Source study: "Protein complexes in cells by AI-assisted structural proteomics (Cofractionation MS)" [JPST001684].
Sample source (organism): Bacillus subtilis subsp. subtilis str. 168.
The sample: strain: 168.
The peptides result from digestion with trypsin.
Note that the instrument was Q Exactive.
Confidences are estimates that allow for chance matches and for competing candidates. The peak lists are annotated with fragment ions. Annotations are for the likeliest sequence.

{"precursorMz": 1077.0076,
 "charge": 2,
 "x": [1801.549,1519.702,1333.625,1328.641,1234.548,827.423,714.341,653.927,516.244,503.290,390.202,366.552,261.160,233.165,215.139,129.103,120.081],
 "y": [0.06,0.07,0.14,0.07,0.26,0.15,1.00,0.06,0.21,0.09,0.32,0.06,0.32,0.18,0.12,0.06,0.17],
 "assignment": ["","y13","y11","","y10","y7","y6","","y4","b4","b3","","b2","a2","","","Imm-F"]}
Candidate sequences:
- IFELMDAVDEYIPTPERD, confident
Mods: none
Elemental formula: C96H145N21O33S
Mass error: -1.3 ppm
Specificity: one end was not made by the enzyme